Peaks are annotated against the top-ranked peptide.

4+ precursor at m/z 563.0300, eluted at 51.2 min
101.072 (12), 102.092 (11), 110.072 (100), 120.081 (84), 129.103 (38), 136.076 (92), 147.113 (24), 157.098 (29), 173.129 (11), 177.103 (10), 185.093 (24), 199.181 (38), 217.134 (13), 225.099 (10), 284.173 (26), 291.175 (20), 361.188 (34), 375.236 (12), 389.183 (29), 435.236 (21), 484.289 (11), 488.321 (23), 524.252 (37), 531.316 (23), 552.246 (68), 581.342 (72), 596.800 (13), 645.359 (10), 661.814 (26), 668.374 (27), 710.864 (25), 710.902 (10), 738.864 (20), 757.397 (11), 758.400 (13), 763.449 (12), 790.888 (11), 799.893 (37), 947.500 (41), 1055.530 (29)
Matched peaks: 101.07 = Imm-Q; 110.07 = Imm-H; 120.08 = Imm-F; 129.10 = y1-H2O; 136.08 = Imm-Y; 147.11 = y1; 157.10 = a2; 185.09 = b2; 284.17 = y2; 291.18 = y5²⁺; 361.19 = a4; 389.18 = b4; 435.24 = internal PSLH; 484.29 = y4; 524.25 = a5; 552.25 = b5; 581.34 = y5; 596.80 = y11²⁺; 661.81 = b13²⁺; 668.37 = y6; 790.89 = y15-H2O²⁺; 799.89 = y15²⁺; 1055.53 = y10
Candidates:
- PSGFYVGSYVHGAMQSPSLHK [99%]
Mods: none | Theoretical neutral mass: 2248.0735 Da | Precursor error: +7.7 ppm | Bonds covered: 12 of 20 | From protein: Elongation factor Ts, mitochondrial (TSFM, P43897) | Protein's organism: Homo sapiens | Neutral mass: 2248.091 Da | Residues the ladder does not order: P1-S2, G3-F4, G7-V10, G12-A13, M14-Q15, S18-L19

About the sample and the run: Organism(s): Homo sapiens. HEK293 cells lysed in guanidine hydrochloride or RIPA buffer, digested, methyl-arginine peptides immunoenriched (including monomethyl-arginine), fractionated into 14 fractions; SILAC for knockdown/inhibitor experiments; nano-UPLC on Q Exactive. Conditions of this sample: strain: HEK293; material: cells; fraction: 12. Fragmentation was done with HCD.